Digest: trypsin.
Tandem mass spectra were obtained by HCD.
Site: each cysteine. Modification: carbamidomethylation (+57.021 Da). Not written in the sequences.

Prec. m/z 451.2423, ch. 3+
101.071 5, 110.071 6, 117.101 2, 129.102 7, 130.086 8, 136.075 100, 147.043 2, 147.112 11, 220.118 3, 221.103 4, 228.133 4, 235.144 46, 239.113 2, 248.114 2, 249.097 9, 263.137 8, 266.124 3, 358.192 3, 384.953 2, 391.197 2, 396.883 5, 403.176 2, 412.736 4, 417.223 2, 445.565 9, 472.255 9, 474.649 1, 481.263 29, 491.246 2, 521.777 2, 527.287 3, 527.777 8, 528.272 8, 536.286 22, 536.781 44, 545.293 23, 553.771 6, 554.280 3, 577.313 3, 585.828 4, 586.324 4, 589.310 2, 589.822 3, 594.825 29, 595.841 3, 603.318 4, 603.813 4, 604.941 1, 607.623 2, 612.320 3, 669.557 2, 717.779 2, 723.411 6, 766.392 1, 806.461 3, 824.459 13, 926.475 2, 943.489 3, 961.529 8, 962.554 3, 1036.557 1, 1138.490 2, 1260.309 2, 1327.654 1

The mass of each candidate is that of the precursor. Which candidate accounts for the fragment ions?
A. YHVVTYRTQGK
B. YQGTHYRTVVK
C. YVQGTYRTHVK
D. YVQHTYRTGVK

D, namely YVQHTYRTGVK. Looking at matched b and y ions, we get 3 for A, 4 for B, 9 for C and 11 for D.

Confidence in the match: 99%
Fragment matches: 147.112 is y1, 723.411 is y6, 824.459 is y7, 412.736 is y7 2+, 961.529 is y8, 481.263 is y8 2+, 545.293 is y9 2+, 594.825 is y10 2+, 263.137 is b2, 391.197 is b3, 553.771 is b9 2+, 129.102 is y1-H2O, 130.086 is y1-NH3, 472.255 is y8-H2O 2+, 536.286 is y9-H2O 2+, 536.781 is y9-NH3 2+, 235.144 is a2, 445.565 is parent-NH3 3+, 221.103 is int HT-H2O, 228.133 is int VQ, 239.113 is int HT, 266.124 is int QH, 101.071 is immonium Q, 110.071 is immonium H, 136.075 is immonium Y